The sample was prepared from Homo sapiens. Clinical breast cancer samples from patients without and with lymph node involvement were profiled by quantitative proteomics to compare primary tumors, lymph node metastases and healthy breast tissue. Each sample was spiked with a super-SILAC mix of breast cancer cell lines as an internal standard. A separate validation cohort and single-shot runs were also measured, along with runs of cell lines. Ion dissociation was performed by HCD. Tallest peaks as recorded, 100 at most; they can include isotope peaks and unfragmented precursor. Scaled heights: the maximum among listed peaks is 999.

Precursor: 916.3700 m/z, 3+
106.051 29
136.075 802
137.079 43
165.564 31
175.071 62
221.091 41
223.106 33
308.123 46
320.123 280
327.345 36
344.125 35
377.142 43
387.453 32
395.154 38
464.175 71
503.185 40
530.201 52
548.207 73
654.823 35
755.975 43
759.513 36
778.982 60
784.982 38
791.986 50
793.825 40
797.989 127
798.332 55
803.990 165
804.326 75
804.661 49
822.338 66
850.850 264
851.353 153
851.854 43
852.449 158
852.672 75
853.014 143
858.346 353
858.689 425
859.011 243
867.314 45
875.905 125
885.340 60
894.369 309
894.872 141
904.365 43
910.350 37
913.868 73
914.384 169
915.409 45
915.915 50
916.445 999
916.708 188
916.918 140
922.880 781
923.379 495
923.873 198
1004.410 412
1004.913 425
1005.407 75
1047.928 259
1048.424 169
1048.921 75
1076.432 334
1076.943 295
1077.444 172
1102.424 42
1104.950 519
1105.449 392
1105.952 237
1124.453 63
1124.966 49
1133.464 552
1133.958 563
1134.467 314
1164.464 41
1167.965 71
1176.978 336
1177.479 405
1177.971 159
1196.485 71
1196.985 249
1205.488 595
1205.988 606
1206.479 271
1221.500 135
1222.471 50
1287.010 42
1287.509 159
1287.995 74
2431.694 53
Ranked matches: {"SSYGSGGGSYGSGGGGGGHGSYGSGSSSGGYR": "99%"}
PTMs: none
Chemical formula: C110H155N37O47
Calculated mass: 2746.0876 Da
Error: +0.2 ppm
Cleavages seen: 16 of 31
Species: Homo sapiens
Stretches of unproven order: G15-H19, G20-Y22, G23-Y31
Ions assigned: imm Y (136.075); y22 2+ (922.880); y29 2+ 13C (1205.988); y29 2+ (1205.488); y27 2+ 13C (1133.958); y27 2+ (1133.464); y26 2+ (1104.950); y22 2+ 13C (923.379); y23 2+ 13C (1004.913); y23 2+ (1004.410); y28 2+ 13C (1177.479); y26 2+ 13C (1105.449); y30 3+ (858.346); y28 2+ (1176.978); y25 2+ (1076.432); y27 2+ 13C2 (1134.467); y21 2+ (894.369); b3-H2O (320.123); y29 2+ 13C2 (1206.479); y20 2+ (850.850); y24 2+ (1047.928); y29-NH3 2+ (1196.985); y26 2+ 13C2 (1105.952); y22 2+ 13C2 (923.873); y24 2+ 13C (1048.424); y10 (914.384); y29 3+ (803.990); y28 2+ 13C2 (1177.971); y20 2+ 13C (851.353); y21 2+ 13C (894.872); y13 (1221.500); y24 2+ 13C2 (1048.921); y23 2+ 13C2 (1005.407); y29 3+ 13C (804.326); y22-H2O 2+ (913.868); b5-H2O (464.175); b29-H2O 2+ (1167.965); y29-H2O 2+ (1196.485); y19 2+ (822.338); y27-H2O 2+ (1124.453); b2 (175.071); b10-H2O (885.340); y29 3+ 13C2 (804.661); int(SYG) (308.123); y20 2+ 13C2 (851.854); b4-H2O (377.142); imm Y 13C (137.079); b31 2+ (1287.010); int(YG) (221.091); y18 2+ (793.825); b4 (395.154); parent-H2O 3+ (910.350)